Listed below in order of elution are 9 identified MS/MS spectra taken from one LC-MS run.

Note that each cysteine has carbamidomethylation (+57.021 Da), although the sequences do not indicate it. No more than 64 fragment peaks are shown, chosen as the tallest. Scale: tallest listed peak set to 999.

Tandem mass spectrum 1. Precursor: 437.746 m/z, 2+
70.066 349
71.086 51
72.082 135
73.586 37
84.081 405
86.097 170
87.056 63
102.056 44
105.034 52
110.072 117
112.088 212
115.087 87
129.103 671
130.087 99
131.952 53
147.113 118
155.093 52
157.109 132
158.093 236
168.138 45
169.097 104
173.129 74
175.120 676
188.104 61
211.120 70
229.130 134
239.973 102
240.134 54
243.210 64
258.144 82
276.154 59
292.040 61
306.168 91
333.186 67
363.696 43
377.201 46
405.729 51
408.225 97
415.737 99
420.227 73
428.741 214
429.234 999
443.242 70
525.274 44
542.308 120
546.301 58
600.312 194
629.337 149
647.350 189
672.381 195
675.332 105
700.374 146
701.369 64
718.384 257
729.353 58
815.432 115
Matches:
1. RATNVSAR (near certain, 99%)
Neutral mass: 873.477 Da
Order taken from the database: none
Peak assignments:
72.082  V immonium
87.056  N immonium
112.088  R-NH3 immonium
157.109  y1-H2O
158.093  y1-NH3
175.120  y1
211.120  b2-NH3
229.130  y2-NH3
240.134  int(VSA-H2O)
258.144  int(VSA)
306.168  b6-H2O++
333.186  y3
428.741  prec-H2O++
429.234  prec-NH3++
443.242  b4
525.274  b5-NH3
542.308  b5
546.301  y5
629.337  b6
647.350  y6
672.381  a7
700.374  b7
701.369  y7-NH3
718.384  y7

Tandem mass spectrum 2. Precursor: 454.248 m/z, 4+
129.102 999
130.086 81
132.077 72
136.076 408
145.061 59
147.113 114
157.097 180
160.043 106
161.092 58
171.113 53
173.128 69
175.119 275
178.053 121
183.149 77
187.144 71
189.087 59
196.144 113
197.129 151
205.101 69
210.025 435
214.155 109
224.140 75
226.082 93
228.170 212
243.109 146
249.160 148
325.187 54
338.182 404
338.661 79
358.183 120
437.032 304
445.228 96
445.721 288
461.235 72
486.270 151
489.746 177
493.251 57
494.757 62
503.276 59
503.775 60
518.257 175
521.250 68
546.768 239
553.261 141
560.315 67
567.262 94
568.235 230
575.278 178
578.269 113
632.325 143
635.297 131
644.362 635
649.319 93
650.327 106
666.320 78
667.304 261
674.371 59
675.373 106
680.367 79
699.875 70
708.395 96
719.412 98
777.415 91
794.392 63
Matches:
1. GVNQQPPRPKPEPVDR (very likely, 90%)
Neutral mass: 1812.963 Da
Order taken from the database: G1-V2, N3-Q4, P6-E12, P13-D15
Peak assignments:
129.102  a2
157.097  b2
175.119  y1
486.270  y4
644.362  y11++
699.875  y12-NH3++
708.395  y12++

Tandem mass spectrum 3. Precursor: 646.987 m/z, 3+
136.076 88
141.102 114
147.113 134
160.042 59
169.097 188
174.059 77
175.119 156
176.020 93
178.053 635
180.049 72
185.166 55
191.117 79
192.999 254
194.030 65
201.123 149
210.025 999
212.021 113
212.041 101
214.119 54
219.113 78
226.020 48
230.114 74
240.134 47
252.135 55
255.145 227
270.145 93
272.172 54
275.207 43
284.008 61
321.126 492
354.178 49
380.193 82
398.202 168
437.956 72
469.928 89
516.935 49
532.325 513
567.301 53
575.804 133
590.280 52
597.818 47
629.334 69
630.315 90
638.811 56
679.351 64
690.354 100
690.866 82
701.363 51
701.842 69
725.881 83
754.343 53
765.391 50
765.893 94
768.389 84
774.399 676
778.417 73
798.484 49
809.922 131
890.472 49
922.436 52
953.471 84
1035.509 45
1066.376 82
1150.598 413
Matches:
1. [Acetyl]-MFAPATQPQQQHEQKK (near certain, 99%)
Neutral mass: 1937.939 Da
Order taken from the database: P4-A5, T6-Q7, P8-Q14
Peak assignments:
147.113  y1
174.059  b1
240.134  int(APA)
252.135  int(PAT-H2O)
270.145  int(PAT)
275.207  y2
321.126  b2
354.178  int(QPQ)
398.202  int(PATQ)
575.804  y9++
690.354  y11++
765.391  y13-H2O++
765.893  y13-NH3++
774.399  y13++
809.922  y14++
1150.598  y9

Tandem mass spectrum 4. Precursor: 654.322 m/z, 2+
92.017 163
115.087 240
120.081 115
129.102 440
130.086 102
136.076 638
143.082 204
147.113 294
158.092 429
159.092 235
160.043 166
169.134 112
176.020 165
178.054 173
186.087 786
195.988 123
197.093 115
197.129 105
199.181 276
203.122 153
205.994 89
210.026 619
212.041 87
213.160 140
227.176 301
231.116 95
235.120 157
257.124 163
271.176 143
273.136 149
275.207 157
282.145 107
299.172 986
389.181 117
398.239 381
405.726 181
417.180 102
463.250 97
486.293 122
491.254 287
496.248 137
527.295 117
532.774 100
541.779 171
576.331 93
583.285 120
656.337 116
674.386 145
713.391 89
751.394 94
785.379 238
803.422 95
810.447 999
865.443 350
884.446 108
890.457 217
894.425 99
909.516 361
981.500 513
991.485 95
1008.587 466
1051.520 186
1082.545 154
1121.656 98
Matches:
1. AANWNDDFVKK (near certain, 99%)
Neutral mass: 1306.629 Da
Order taken from the database: D6-V9
Peak assignments:
115.087  a2
120.081  F immonium
129.102  y1-H2O
130.086  y1-NH3
143.082  b2
147.113  y1
159.092  W immonium
257.124  b3
275.207  y2
583.285  y9++
751.394  y6
865.443  y7
1051.520  y8
Another precursor seems to contribute: NAIVVPHIASASK (2+, m/z 653.88): b2 186.087, b3 299.172, b4 398.239, y5 463.250, y6 576.331, y7 713.391, y8 810.447, y9 909.516, y10 1008.587

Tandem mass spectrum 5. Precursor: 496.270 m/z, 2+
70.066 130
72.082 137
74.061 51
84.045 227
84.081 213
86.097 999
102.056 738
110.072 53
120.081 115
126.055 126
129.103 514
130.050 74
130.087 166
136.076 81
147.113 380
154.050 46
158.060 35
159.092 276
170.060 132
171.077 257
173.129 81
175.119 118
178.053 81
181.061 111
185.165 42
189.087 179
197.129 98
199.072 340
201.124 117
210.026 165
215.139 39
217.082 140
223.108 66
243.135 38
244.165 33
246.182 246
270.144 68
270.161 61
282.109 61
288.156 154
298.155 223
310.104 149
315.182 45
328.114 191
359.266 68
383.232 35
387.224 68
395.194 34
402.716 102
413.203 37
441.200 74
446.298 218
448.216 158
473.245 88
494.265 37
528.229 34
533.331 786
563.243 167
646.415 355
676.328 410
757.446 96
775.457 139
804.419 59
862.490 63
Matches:
1. ESELSSLVK (near certain, 99%)
Neutral mass: 990.525 Da
Order taken from the database: none
Peak assignments:
72.082  V immonium
84.045  E-H2O immonium
84.081  K-NH3 immonium
86.097  L/I immonium
102.056  a1
129.103  y1-H2O
130.087  y1-NH3
147.113  y1
173.129  int(LS-CO)
189.087  a2
199.072  b2-H2O
201.124  int(LS)
215.139  y4-NH3++
217.082  b2
243.135  int(EL)
246.182  y2
270.144  int(LSS-H2O)
288.156  int(LSS)
328.114  b3-H2O
359.266  y3
387.224  int(SSLV)
441.200  b4-H2O
446.298  y4
528.229  b5-H2O
533.331  y5
646.415  y6
757.446  y7-H2O
775.457  y7
862.490  y8

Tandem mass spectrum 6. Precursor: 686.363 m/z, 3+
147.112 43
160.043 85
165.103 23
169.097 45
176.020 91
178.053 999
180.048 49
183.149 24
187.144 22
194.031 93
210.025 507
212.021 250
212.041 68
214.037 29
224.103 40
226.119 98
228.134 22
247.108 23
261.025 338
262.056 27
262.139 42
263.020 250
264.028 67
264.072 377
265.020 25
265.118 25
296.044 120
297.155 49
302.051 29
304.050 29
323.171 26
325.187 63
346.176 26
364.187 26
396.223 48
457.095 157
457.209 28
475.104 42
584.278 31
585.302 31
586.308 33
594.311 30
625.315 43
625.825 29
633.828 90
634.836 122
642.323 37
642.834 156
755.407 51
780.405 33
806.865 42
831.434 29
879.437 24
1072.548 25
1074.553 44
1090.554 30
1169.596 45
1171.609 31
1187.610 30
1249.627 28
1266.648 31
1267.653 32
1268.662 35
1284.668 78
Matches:
1. APQVYTIPPPKEQM[Oxidation]AKDK (very likely, 90%)
Neutral mass: 2056.067 Da
Order taken from the database: A1-P2, Y5-I7, P10-K16
Peak assignments:
147.112  y1
169.097  b2
262.139  y2
297.155  b3
396.223  b4
585.302  y10-H2O++
594.311  y10++
633.828  y11-H2O++
642.323  b6-H2O
642.834  y11++
755.407  b7-H2O
831.434  y14++
1072.548  y9-H2O
1090.554  y9
1169.596  y10-H2O
1187.610  y10
1266.648  y11-H2O
1267.653  y11-H2O iso1
1268.662  y11-H2O iso2
1284.668  y11

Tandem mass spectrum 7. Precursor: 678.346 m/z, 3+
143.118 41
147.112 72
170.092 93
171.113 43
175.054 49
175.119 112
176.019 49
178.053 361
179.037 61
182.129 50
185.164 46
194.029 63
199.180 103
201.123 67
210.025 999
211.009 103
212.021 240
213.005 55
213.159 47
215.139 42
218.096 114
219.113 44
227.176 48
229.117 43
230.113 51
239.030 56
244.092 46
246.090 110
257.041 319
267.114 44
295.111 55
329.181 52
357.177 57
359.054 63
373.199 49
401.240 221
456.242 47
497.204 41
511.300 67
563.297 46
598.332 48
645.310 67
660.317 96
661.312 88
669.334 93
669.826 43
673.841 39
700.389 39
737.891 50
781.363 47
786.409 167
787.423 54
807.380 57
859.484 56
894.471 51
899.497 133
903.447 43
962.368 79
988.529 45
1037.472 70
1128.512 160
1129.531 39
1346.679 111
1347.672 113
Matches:
1. NMVDVKPVITEESNDKSK (very likely, 90%)
Neutral mass: 2032.016 Da
Order taken from the database: N1-M2, V3-D4, P7-I9, T10-E11, E12-S17
Peak assignments:
147.112  y1
218.096  a2
246.090  b2
661.312  y6-NH3
669.334  b6-H2O
669.826  b12-NH3++
673.841  y12++
737.891  y13++
787.423  y14++
807.380  y7
894.471  y16++
1037.472  y9
1346.679  y12
1347.672  y12 iso1

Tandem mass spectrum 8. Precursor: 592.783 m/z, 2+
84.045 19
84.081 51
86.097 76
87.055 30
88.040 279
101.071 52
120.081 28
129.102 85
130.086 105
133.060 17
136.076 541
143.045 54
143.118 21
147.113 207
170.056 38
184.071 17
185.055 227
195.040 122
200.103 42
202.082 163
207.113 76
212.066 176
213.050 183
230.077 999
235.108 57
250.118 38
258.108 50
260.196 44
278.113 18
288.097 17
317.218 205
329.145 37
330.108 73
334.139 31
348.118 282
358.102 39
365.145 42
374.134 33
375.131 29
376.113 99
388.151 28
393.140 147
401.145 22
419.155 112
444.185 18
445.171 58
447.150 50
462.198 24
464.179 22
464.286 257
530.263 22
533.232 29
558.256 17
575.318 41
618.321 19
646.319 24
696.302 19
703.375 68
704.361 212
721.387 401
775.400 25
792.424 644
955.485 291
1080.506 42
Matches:
1. DNYAQEFGIK (near certain, 99%)
Neutral mass: 1183.551 Da
Order taken from the database: D1-N2, Q5-E6
Peak assignments:
84.045  E-H2O immonium
84.081  K-NH3 immonium
86.097  L/I immonium
87.055  N immonium
88.040  a1
101.071  Q immonium
120.081  F immonium
129.102  y1-H2O
130.086  y1-NH3
136.076  Y immonium
147.113  y1
200.103  int(AQ)
202.082  a2
207.113  int(YA-CO)
212.066  b2-H2O
213.050  b2-NH3
230.077  b2
235.108  int(YA)
250.118  int(NY-CO)
258.108  int(QE)
260.196  y2
278.113  int(NY)
317.218  y3
329.145  int(AQE)
334.139  int(EFG)
365.145  a3
375.131  b3-H2O
376.113  b3-NH3
393.140  b3
447.150  b4-NH3
462.198  int(QEFG)
464.179  b4
464.286  y4
575.318  y5-H2O
703.375  y6-H2O
704.361  y6-NH3
721.387  y6
775.400  y7-NH3
792.424  y7
955.485  y8

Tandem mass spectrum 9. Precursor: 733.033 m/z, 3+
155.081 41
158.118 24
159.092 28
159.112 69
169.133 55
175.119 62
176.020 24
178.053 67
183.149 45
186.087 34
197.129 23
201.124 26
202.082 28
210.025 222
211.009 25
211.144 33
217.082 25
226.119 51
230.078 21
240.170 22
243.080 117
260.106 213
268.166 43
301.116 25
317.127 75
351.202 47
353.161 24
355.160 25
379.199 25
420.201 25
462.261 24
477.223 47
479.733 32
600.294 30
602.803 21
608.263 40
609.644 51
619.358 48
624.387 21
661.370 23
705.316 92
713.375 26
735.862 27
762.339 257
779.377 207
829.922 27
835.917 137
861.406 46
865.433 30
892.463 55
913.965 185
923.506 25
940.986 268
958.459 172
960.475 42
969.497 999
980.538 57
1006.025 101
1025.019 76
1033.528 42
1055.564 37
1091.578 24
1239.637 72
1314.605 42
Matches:
1. MQGPIISRPMQPVGPMGGMGR (near certain, 99%)
Neutral mass: 2196.077 Da
Order taken from the database: M10-Q11, G18-G20
Peak assignments:
155.081  int(GP)
169.133  int(PV-CO)
175.119  y1
183.149  int(PI-CO)
186.087  int(QG)
197.129  int(PV)
201.124  int(IS)
211.144  int(PI)
226.119  int(QP)
243.080  b2-NH3
260.106  b2
268.166  int(GPI)
317.127  b3
351.202  int(PVGP)
353.161  y7++
420.201  y4
477.223  y5
479.733  y10++
608.263  y6
705.316  y7
735.862  y14++
762.339  y8
779.377  y15++
835.917  y16++
861.406  y9
892.463  y17++
940.986  y18++
958.459  y10
969.497  y19++
980.538  b9
1025.019  y20-NH3++
1033.528  y20++
1239.637  b11
1314.605  y13

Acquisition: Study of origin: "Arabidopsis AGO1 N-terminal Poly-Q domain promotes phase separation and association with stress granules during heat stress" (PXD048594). This sample is of Arabidopsis thaliana origin. GFP-AGO1 was immunoprecipitated from Arabidopsis seedlings after 1 h heat stress at 37°C and its interacting proteins were identified by mass spectrometry. Enrichment was measured against Col-0 and GFP-only control IPs. Sample details: material: seedlings, GFP immunoprecipitate. The protein sample was treated with trypsin for digestion. The mass spectrometer used for acquisition was Q Exactive Plus.